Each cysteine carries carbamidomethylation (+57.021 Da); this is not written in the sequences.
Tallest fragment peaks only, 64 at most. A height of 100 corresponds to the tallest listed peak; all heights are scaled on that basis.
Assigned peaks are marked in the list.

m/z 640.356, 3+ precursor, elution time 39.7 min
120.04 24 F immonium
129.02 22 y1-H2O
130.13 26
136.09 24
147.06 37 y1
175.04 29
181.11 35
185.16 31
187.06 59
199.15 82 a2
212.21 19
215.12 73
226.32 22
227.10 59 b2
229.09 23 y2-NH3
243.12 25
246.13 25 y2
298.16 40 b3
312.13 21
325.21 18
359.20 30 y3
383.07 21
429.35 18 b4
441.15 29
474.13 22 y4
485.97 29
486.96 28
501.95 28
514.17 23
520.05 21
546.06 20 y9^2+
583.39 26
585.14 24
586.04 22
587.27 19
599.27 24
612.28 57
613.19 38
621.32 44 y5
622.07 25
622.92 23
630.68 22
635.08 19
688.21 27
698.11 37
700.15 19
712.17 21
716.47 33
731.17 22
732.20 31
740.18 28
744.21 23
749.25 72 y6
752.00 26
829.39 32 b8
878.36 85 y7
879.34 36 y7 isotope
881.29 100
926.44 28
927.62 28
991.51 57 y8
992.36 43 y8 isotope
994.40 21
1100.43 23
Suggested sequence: LLAMLDTAVLEQFDLVK
Confidence: high, 99%
Close rivals: none
Elemental formula: C88H147N19O26S | Theoretical neutral mass: 1918.0485 Da | Bonds covered: 12 of 16 | Precursor neutral mass: 1918.046 Da | Order taken from the database: L5-A8

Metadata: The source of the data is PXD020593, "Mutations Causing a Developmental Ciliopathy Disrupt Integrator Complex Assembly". The study covers Drosophila melanogaster and Homo sapiens. Conditions of this sample: strain: S2. The proteins had been digested by trypsin. The experiment used Orbitrap Fusion as its mass spectrometer. Fragment m/z values are accurate only to about 0.5.